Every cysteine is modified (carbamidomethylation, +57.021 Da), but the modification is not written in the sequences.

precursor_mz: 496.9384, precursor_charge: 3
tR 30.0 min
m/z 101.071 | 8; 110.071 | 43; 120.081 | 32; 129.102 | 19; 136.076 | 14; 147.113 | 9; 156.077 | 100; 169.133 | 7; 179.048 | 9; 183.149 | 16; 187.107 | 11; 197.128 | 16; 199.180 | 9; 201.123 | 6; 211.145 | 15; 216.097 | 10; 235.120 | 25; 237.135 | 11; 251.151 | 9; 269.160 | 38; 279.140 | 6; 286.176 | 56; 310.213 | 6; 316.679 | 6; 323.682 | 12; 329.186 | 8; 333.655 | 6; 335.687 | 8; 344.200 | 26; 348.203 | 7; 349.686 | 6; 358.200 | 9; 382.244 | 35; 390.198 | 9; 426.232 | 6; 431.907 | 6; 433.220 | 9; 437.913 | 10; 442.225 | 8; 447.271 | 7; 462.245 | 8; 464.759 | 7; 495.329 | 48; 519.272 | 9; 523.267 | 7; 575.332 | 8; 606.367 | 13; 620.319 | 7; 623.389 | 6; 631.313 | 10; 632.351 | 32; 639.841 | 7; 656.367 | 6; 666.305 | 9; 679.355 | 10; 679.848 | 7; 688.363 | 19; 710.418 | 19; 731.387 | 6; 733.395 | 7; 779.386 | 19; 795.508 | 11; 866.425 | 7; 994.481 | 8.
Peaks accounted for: 101.071 immonium Q, 110.071 immonium H, 156.077 y1, 183.149 a2, 211.145 b2, 216.097 internal SQ, 235.120 internal PH, 237.135 internal HV, 251.151 y2-H2O, 269.160 y2, 316.679 b6(2+), 329.186 internal SQI, 348.203 b3, 382.244 y3, 390.198 b7(2+), 447.271 b4, 462.245 internal PHVQ, 495.329 y4, 519.272 internal PHVQG, 575.332 b5, 606.367 y5-NH3, 623.389 y5, 631.313 y11-NH3(2+), 632.351 b6, 639.841 y11(2+), 656.367 y12-CH4SO(2+), 666.305 internal PHVQGM[Oxidation], 679.355 y12-H2O(2+), 679.848 y12-NH3(2+), 688.363 y12(2+), 710.418 y6, 779.386 b7, 866.425 b8, 994.481 b9
Suggested sequence: IPHVQGM[Oxidation]SQILIH
Match probability: 99%
Modifications: oxidation on M7; Precursor mass error: +1.0 ppm; Intensity explained: 63%

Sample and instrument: Conditions of this sample: run type: standard; material: synthetic tryptic peptide pool. How were the spectra acquired? On Orbitrap Fusion ETD, using HCD. Material: synthetic peptides.